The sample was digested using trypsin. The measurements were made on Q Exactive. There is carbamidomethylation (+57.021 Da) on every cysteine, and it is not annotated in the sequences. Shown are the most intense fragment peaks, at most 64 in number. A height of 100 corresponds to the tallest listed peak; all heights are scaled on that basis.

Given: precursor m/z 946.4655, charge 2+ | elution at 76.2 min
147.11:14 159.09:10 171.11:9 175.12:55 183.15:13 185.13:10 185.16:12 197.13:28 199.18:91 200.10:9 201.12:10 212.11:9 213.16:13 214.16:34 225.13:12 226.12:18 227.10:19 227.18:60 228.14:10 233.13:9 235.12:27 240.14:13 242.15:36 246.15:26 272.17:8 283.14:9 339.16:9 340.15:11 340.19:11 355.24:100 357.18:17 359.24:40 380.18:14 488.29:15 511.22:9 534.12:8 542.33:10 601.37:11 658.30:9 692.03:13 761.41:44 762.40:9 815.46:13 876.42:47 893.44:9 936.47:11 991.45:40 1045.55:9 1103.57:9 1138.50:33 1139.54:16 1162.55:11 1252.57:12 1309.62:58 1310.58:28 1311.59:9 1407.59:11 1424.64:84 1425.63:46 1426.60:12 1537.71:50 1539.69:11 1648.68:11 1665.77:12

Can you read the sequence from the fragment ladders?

Precursor at m/z 946.4655 and 2+, hence neutral mass 1890.916 Da.

y fragments, read from the C-terminus, starting with one water and one proton (19.018):
y1 175.12: +156.10 = R
y2 246.15: +71.03 = A
y3 359.24: +113.09 = L/I
y4 488.29: +129.05 = E
y5 601.37: +113.08 = L/I
y6 761.41: +160.04 = C(+57.02)
y7 876.42: +115.01 = D
y8 991.45: +115.03 = D
y9 1138.50: +147.05 = F
Beyond the last y ion, up to the whole peptide (MH+): 753.42 = residues not identified by this step

b-ion series, N-terminus onward, starting at 1.007 (a proton):
b2 227.18: +226.17 = perhaps L/I + L/I
b3 355.24: +128.06 = Q

Between the cleavages of b 355.24 and y 1138.50, by the precursor mass: 399.19 = residues not identified by this step

Partial sequence: (226.17 Da)Q(399.19 Da)FDDCLELAR. L is written for L/I.

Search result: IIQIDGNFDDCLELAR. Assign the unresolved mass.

Gap 226.17 -> II (226.168)
Gap 399.19 -> IDGN (399.175)
Calculated mass 1890.915 Da; observed 1890.916 Da.

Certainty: 99%
Labelled peaks:
175.12 y1
199.18 a2
214.16 internal IQ-CO
227.18 b2
242.15 internal IQ
246.15 y2
355.24 b3
357.18 internal QID
359.24 y3
488.29 y4
601.37 y5
761.41 y6
876.42 y7
991.45 y8
1138.50 y9
1252.57 y10
1407.59 y12-NH3
1424.64 y12
1537.71 y13
1665.77 y14